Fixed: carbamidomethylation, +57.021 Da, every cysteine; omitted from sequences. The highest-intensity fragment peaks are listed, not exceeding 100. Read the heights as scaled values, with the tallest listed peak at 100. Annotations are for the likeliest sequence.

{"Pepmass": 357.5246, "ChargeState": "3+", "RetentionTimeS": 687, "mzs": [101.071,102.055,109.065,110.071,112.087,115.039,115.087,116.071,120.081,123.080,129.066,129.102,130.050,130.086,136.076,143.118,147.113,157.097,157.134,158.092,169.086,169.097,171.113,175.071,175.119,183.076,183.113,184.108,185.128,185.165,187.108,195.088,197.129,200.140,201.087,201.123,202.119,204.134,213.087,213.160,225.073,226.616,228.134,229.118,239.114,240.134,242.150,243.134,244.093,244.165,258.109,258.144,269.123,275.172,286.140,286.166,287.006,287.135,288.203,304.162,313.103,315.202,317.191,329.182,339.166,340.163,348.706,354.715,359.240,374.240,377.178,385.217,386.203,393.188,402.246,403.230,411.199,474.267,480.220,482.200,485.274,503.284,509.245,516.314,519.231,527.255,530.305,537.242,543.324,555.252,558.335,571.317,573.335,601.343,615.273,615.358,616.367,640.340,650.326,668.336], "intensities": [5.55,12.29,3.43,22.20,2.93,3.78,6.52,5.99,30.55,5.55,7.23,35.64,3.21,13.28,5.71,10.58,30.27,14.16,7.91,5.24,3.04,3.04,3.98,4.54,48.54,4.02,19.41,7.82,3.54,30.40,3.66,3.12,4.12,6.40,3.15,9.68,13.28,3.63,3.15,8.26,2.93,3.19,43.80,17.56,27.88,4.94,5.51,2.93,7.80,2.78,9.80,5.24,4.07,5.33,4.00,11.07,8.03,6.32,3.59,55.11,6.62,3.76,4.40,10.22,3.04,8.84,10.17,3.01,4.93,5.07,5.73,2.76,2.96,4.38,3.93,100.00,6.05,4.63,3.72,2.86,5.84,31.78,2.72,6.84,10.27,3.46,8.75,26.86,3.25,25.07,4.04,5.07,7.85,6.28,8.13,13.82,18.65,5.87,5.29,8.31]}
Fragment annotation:
| m/z | ion |
|---|---|
| 175.119 | y1 |
| 304.162 | y2 |
| 403.230 | y3 |
| 202.119 | y3^2 |
| 516.314 | y4 |
| 573.335 | y5 |
| 239.114 | b2 |
| 340.163 | b3 |
| 411.199 | b4 |
| 555.252 | b6 |
| 668.336 | b7 |
| 158.092 | y1-17 |
| 287.135 | y2-17 |
| 385.217 | y3-18 |
| 386.203 | y3-17 |
| 393.188 | b4-18 |
| 480.220 | b5-18 |
| 537.242 | b6-18 |
| 269.123 | b6-18^2 |
| 650.326 | b7-18 |
| 527.255 | a6 |
| 640.340 | a7 |
| 240.134 | internal SGL-18 |
| 258.144 | internal SGL |
| 329.182 | internal ASGL |
| 102.055 | immonium E |
| 110.071 | immonium H |
| 112.087 | immonium R-17 |
Likeliest peptide: THTASGLVER
Match confidence: 99%
Modifications: none
Theoretical neutral mass: 1069.5516 Da
Precursor error: +0.3 ppm
Cleavages seen: 8 of 9
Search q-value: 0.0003

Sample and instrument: Proteins were digested with trypsin. Fragmentation was carried out by HCD, with Orbitrap Exploris 480 as the instrument.